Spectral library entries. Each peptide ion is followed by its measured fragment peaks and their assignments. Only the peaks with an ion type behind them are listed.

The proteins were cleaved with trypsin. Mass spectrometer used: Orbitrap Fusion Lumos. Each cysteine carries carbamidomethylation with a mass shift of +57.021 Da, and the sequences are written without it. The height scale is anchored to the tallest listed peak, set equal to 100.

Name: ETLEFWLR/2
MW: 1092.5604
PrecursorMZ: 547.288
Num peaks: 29
102.055 9 a1
120.080 3 immonium F
159.092 5 immonium W
175.118 23 y1
187.144 6 TL-CO internal
197.127 1 TL-H2O internal
203.102 12 a2
213.086 18 b2-H2O
215.139 9 TL internal
231.096 6 b2
243.134 18 LE internal
271.175 5 y2-NH3
288.202 18 y2
311.181 2 y4 2+
326.170 9 b3-H2O
334.153 3 FW internal
390.200 2 LEF internal
445.187 3 EFW-H2O internal
447.238 1 FWL internal
455.212 6 b4-H2O
457.256 3 y3-NH3
463.196 1 EFW internal
474.282 43 y3
604.321 2 y4-NH3
621.349 100 y4
732.380 18 y5-H2O
750.390 91 y5
863.474 54 y6
964.522 6 y7
Match probability: 0.99

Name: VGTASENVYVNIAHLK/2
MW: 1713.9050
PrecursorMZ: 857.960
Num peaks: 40
110.071 10 immonium H
129.102 4 a2
157.097 8 b2
159.076 7 GT internal
173.091 4 TA internal
209.105 5 AH internal
214.118 8 NV internal
217.081 4 SE internal
240.134 23 b3-H2O
251.150 15 HL internal
258.144 22 b3
260.196 11 y2
311.171 12 b4-H2O
322.186 10 IAH internal
329.181 4 b4
331.125 7 SEN internal
377.183 7 NVY internal
397.255 38 y3
430.195 4 SENV internal
436.230 6 NIAH internal
468.292 32 y4
527.245 6 b6-H2O
581.379 9 y5
641.283 6 b7-H2O
642.272 9 b7-NH3
659.301 7 b7
695.423 31 y6
740.357 5 b8-H2O
741.346 4 b8-NH3
758.368 6 b8
794.487 36 y7
957.550 100 y8
1056.617 28 y9
1153.638 5 y10-NH3
1170.661 40 y10
1281.686 4 y11-H2O
1299.699 21 y11
1369.720 4 y12-NH3
1386.734 35 y12
1457.770 4 y13
Match probability: 0.99